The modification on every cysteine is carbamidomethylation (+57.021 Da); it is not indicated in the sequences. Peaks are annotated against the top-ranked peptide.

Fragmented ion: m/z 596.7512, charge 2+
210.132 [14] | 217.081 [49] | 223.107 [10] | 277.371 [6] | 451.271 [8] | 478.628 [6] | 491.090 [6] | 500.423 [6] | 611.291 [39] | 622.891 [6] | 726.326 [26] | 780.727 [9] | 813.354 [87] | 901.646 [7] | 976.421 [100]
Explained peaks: 217.081 b2 | 451.271 y3 | 611.291 y4 | 726.326 y5 | 813.354 y6 | 976.421 y7
Peptide: SEYSDCYIR, 0.99
Modified residues: only the fixed ones | Molecular formula: C50H73N13O19S | Error: +1.0 ppm | Cleavages seen: 5 of 8 | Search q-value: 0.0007 | Protein: Ribulose bisphosphate carboxylase small subunit (cbbS, Q44178) | Position in protein: 78-86 | Observed mass: 1191.488 Da

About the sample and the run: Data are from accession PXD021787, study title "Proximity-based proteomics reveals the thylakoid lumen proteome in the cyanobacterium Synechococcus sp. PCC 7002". Organisms in this study: Synechococcus sp. and Picosynechococcus sp. PCC 7002. APEX2 proximity labelling was used to map the thylakoid lumen proteome of the cyanobacterium Synechococcus sp. PCC 7002. Biotinylated proteins from cells expressing lumen-targeted PsbU-APEX2 were compared with those from cells expressing cytoplasmic GFP-APEX2 (two independent samples each) by label-free proteomics. Experimental condition: strain: PCC 7002; material: cells; medium: A+ medium, 37 °C, continuous light; treatment: biotin-phenol 2.5 mM 30 min then H2O2 10 mM 1 min (APEX2 labelling); extract: streptavidin enrichment of biotinylated proteins, on-bead trypsin digest. The digest was prepared with trypsin. Data acquired on Q Exactive HF-X. Fragments with a clear isotope pattern were recalculated as singly charged ions.